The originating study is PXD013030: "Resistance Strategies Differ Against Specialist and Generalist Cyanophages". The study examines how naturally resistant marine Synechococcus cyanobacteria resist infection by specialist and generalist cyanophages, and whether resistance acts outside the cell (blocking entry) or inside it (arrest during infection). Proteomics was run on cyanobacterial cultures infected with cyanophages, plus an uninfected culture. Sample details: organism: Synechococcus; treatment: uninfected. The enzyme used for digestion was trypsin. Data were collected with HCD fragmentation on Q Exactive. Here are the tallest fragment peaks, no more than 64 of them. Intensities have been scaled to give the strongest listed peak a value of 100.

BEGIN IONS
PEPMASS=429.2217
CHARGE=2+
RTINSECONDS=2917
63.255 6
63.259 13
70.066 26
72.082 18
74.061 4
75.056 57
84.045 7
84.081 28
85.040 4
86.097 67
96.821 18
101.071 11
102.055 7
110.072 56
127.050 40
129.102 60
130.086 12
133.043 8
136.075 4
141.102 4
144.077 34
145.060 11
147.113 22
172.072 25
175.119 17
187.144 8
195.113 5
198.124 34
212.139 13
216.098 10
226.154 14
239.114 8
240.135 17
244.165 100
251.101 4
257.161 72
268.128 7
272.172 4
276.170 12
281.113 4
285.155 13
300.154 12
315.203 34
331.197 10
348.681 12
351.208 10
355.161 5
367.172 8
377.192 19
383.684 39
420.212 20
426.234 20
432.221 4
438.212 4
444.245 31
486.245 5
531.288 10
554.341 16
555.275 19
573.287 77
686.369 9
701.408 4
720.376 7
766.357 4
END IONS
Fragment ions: 147.11 [y1 +K] | 244.17 [y2 +P] | 315.20 [y3 +A] | 444.25 [y4 +E] | 573.29 [y5 +E] | 686.37 [y6 +L] | 172.07 [b1 +[+57.0215]-N] | 285.16 [b2 +L] | 129.10 [y1-H2O] | 130.09 [y1-NH3] | 226.15 [y2-H2O] | 426.23 [y4-H2O] | 555.28 [y5-H2O] | 268.13 [b2-NH3] | 144.08 [a1] | 257.16 [a2] | 420.21 [prec-H2O²⁺] | 70.07 [imm(P)] | 84.05 [imm(E-H2O)] | 84.08 [imm(K-NH3)] | 86.10 [imm(L/I)] | 102.06 [imm(E)]
Matches:
  [+57.0215]-NLEEAPK 0.85
Chemical formula: C36H60N10O14
Calculated monoisotopic mass: 856.4290 Da
Explained intensity: 56%
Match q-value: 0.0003
Observed mass: 856.429 Da